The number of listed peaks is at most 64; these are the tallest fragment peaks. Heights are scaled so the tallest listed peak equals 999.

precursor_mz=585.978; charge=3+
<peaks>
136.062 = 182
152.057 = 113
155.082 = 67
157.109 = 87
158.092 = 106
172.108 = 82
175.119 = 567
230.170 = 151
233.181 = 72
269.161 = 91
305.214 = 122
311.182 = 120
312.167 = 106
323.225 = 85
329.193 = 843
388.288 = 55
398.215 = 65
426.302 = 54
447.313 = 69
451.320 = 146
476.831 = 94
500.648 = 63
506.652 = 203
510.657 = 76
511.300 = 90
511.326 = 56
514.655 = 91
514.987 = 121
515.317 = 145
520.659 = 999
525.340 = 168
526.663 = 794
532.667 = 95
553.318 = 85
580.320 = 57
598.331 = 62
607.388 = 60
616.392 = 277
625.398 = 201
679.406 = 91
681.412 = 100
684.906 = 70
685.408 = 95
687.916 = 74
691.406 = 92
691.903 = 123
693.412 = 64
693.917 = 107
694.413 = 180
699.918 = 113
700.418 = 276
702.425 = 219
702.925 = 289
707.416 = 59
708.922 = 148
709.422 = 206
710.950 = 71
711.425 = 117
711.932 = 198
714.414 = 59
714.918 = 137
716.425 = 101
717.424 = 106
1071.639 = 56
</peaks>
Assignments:
175.119	y1 +R
329.193	y3 +PG
447.313	b2^2 +[+304.2071]-K[+304.2071]R
157.109	y1-18
158.092	y1-17
311.182	y3-18
312.167	y3-17
398.215	y4-98
511.300	y5-98
598.331	y6-98
525.340	b4-98^2
553.318	parent-98^3
305.214	cleaved tag
Rank 1: [+304.2071]-K[+304.2071]RS[+79.9663]SLS[+79.9663]PGR
Est. probability: 0.80
Could also be: [+304.2071]-K[+304.2071]RSS[+79.9663]LS[+79.9663]PGR (confidence 0.15)

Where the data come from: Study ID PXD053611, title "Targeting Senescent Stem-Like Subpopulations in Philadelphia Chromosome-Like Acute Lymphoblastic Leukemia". The sample was prepared from Mus musculus. The study looks for mechanisms of therapeutic escape in CRLF2-rearranged Ph-like acute lymphoblastic leukemia patient-derived xenografts treated in vivo with the JAK inhibitor ruxolitinib. Leukemia cells harvested at five treatment timepoints from two xenograft models were combined in one TMT16 phosphoproteomics pool. The pool was fractionated, and each run is one fraction. Conditions of this sample: run type: fraction series; material: leukemia cells from xenograft; health: CRLF2-rearranged Ph-like B-cell acute lymphoblastic leukemia; treatment: ruxolitinib in vivo; extract: TiO2 phosphopeptide enrichment; mixed channels: ruxolitinib 0, 3, 7, 28, 56 days in two xenograft models; fraction: 7. Digest: trypsin. Spectra were recorded on Q Exactive HF using HCD fragmentation.